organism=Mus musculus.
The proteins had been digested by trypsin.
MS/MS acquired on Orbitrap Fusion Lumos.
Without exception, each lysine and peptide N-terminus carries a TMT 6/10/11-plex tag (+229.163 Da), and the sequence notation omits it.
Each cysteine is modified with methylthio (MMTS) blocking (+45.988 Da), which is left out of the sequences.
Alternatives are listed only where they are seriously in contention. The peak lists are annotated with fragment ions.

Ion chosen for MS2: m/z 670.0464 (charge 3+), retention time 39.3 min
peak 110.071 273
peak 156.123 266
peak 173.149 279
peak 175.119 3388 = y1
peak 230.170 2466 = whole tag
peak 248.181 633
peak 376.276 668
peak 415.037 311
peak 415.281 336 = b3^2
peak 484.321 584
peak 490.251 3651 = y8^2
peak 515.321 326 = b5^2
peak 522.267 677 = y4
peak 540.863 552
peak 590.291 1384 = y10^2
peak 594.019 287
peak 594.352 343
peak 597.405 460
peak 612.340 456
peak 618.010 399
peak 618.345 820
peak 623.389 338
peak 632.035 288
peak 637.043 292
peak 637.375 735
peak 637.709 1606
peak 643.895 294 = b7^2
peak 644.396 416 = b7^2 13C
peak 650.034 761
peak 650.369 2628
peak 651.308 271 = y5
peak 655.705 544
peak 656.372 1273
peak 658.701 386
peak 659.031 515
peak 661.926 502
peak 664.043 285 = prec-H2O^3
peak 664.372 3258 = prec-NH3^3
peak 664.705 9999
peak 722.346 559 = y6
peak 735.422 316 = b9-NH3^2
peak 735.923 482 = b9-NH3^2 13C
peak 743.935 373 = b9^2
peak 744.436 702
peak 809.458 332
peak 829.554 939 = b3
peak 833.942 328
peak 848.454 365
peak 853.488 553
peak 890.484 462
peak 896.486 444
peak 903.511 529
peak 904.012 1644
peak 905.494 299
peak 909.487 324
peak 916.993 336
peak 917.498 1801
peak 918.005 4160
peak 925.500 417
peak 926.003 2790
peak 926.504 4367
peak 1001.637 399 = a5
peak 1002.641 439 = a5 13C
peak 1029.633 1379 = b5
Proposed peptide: LKEAETRAEFAER
Confidence: firm
Modifications: only the fixed ones
Theoretical neutral mass: 2007.1155 Da
Precursor error: +0.9 ppm
Backbone bonds with an ion: 6 of 12
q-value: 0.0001
Precursor neutral mass: 2007.117 Da
Residues the ladder does not order: L1-E3, A4-E5, T6-R7, F10-E12